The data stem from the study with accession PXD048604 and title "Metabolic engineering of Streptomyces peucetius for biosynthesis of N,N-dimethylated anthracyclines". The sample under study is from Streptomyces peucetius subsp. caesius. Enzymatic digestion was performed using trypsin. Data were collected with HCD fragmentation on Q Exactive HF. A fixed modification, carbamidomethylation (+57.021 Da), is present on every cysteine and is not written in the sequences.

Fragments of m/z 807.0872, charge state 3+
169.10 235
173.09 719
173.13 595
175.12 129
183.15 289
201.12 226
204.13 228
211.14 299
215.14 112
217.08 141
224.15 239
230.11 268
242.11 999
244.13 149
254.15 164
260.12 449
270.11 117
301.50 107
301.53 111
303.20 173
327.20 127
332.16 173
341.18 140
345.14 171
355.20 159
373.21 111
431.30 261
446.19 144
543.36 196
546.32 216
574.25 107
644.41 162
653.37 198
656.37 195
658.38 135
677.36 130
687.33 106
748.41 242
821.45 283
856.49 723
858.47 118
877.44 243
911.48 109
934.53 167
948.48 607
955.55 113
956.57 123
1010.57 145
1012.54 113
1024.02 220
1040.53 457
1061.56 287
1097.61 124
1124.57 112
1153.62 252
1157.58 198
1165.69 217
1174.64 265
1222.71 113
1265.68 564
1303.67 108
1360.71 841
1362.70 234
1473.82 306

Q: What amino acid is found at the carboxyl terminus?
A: K (lysine).

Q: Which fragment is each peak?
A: y2+ +GK = 204.13; y3+ +V = 303.20; y4+ +K = 431.30; y5+ +D = 546.32; y6+ +M = 677.36; y7+ +A = 748.41; y8+ +E = 877.44; y9+ +A = 948.48; y10+ +I = 1061.56; y11+ +L = 1174.64; y13+ +GE = 1360.71; y14+ +I = 1473.82; y20++ = 1024.02; b2+ +TA = 173.09; b3+ +S = 260.12; b4+ +I = 373.21; b3-H2O+ = 242.11; b4-H2O+ = 355.20; internal-SI-CO = 173.13; internal-SI = 201.12; internal-DT = 217.08; internal-TQ = 230.11; internal-DK = 244.13; internal-DTQ = 345.14

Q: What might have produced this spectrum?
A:
1. TASISAADTQIGELIAEAMDKVGK - 99%

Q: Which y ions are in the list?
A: y2, y3, y4, y5, y6, y7, y8, y9, y10, y11, y13, y14 and y20.

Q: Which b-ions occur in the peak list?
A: b2, b3 and b4.

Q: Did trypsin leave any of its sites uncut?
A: 1 missed: after K21.

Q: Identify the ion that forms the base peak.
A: Identity of m/z 242.11: b3-H2O+ - the first 3 residues (TAS), charge 1+ after loss of water.